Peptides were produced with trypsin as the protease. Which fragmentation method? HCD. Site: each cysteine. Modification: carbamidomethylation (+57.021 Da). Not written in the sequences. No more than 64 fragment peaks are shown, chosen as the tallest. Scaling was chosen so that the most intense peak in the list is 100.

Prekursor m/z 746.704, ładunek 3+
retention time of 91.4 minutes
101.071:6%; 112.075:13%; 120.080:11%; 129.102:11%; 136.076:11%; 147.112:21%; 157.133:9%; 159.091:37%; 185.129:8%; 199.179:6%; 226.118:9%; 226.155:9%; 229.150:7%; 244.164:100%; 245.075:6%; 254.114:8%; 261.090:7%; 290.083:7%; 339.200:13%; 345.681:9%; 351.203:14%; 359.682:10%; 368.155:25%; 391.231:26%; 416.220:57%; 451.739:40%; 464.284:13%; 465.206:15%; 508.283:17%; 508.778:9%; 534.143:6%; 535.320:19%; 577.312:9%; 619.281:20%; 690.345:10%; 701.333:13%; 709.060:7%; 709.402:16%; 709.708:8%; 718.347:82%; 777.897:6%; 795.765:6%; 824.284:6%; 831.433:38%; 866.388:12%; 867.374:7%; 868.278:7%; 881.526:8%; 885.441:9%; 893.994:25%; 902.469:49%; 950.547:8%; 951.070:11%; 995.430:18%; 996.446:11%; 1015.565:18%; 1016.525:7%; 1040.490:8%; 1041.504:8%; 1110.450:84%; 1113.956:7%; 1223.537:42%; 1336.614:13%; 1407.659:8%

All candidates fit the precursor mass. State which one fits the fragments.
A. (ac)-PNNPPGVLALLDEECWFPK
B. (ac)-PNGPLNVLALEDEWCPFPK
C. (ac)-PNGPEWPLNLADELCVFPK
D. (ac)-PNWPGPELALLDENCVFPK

A ((ac)-PNNPPGVLALLDEECWFPK). The number of matched b and y ions is 18 for A, 4 for B, 4 for C and 4 for D.

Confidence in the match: very high
Ion assignments: 112.075 a1, 120.080 Imm-F, 129.102 y1-H2O, 147.112 y1, 157.133 LA-CO internal, 159.091 Imm-W, 185.129 LA internal, 226.118 a2, 226.155 y2-H2O, 244.164 y2, 245.075 DE internal, 254.114 b2, 351.203 PPGV internal, 368.155 b3, 391.231 y3, 464.284 PPGVL internal, 465.206 b4, 535.320 PPGVLA internal, 577.312 y4, 619.281 b6, 718.347 b7, 831.433 b8, 866.388 y6, 885.441 b9-NH3, 902.469 b9, 995.430 y7, 1015.565 b10, 1041.504 y18-NH3²⁺, 1110.450 y8, 1223.537 y9, 1336.614 y10, 1407.659 y11